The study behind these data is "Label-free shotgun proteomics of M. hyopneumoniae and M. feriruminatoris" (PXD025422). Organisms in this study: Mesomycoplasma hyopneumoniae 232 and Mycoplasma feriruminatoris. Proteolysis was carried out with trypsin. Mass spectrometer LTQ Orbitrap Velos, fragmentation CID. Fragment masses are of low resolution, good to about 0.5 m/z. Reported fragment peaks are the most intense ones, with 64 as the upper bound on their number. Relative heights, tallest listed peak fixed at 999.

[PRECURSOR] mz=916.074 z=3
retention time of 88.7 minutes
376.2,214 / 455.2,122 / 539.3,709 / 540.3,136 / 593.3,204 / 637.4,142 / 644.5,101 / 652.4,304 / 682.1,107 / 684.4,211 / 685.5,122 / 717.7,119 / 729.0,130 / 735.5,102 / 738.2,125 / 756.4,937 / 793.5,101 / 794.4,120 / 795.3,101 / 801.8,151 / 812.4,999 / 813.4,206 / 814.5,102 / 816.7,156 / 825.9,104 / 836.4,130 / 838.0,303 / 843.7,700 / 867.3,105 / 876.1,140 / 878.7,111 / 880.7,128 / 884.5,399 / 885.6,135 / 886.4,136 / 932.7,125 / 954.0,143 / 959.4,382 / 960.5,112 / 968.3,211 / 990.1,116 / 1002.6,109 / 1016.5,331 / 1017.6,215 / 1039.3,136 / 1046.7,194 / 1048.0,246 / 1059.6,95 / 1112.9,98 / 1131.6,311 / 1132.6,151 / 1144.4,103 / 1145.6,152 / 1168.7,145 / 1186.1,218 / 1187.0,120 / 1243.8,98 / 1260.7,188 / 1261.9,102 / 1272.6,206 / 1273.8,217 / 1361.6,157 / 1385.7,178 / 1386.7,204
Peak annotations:
376.2  y3
539.3  y4
540.3  y4 13C
652.4  y5
684.4  b12-H2O++
738.2  y12++
812.4  y6
813.4  y6 13C
884.5  b8
885.6  b8 13C
959.4  y7
960.5  y7 13C
968.3  b17++
1016.5  y8
1017.6  y8 13C
1046.7  y17++
1048.0  b18++
1131.6  y9
1132.6  y9 13C
1186.1  b20++
1260.7  y10
1261.9  y10 13C
1272.6  b11
1273.8  y21++
1361.6  y11
1385.7  b12
Plausible peptides: {"SLPNNENDPYQLTEDGFC(+57.02)IYNSR": 0.99}
Share of listed intensity explained: 52%; Taxon: Mesomycoplasma hyopneumoniae; Neutral mass: 2745.200 Da; Stretches of unproven order: S1-L2, P3-E6, N7-D8, P9-Q11, N21-R23